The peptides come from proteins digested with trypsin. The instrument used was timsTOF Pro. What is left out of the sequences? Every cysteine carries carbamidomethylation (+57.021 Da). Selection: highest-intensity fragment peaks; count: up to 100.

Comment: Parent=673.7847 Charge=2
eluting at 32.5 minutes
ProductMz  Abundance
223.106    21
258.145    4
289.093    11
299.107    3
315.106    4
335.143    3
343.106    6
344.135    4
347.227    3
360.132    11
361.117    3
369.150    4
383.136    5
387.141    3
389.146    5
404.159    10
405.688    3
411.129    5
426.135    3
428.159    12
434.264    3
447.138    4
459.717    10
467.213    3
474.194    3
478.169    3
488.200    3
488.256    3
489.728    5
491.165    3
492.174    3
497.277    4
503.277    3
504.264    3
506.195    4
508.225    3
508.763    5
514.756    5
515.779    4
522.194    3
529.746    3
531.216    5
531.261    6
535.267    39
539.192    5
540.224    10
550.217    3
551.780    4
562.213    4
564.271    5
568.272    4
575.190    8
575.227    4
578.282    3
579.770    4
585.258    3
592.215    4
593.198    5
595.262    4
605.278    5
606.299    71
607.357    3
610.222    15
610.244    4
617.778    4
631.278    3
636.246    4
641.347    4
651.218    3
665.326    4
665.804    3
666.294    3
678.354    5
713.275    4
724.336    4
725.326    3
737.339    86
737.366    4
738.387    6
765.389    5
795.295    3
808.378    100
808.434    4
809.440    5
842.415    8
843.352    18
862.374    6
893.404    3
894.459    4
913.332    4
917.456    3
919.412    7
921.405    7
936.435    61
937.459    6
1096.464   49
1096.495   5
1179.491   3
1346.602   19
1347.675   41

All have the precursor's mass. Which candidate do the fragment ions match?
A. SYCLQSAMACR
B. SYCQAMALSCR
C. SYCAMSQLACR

B (SYCQAMALSCR). Matches among the b and y ions: 4 for A, 10 for B and 4 for C.

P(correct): 99%
Ions assigned: 223.106 -> a2, 289.093 -> internal CQ, 335.143 -> y2, 360.132 -> internal CQA, 383.136 -> a3, 411.129 -> b3, 459.717 -> y8-H2O 2+, 535.267 -> y4, 539.192 -> b4, 540.224 -> y9-NH3 2+, 592.215 -> b5-H2O, 593.198 -> b5-NH3, 606.299 -> y5, 610.222 -> b5, 737.339 -> y6, 795.295 -> b7-NH3, 808.378 -> y7, 919.412 -> y8-NH3, 936.435 -> y8, 1096.464 -> y9